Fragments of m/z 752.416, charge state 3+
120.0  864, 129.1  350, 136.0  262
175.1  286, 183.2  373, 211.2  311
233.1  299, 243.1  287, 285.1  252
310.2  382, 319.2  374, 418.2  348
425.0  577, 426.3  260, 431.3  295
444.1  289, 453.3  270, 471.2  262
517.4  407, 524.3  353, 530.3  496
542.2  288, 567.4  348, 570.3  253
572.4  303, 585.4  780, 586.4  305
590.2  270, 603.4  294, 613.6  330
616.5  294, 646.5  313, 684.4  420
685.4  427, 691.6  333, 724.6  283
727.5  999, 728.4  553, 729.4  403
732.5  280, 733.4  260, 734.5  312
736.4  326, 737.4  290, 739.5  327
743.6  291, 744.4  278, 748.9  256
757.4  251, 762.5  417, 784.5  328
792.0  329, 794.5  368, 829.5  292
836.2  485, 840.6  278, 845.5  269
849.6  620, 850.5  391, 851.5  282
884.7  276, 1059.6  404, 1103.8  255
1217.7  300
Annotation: 319.2 = y3, 418.2 = y4, 517.4 = y5, 727.5 = y7, 840.6 = y8, 836.2 = y16++, 285.1 = b4, 585.4 = b8, 684.4 = b9, 129.1 = y1-H2O, 120.0 = imm. F, 586.4 = b8 isotope, 728.4 = y7 isotope
Peptide call: AAAAAASAVPGTTLDFIPIVVN[+0.9840]GK
How sure: 80%
Measured neutral mass: 2254.226 Da

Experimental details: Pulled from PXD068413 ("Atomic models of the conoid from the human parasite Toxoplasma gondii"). Organism: Toxoplasma gondii. The protease here was trypsin. The instrument was Orbitrap Eclipse. Fragments were measured at unit resolution, so match them within 0.5 m/z.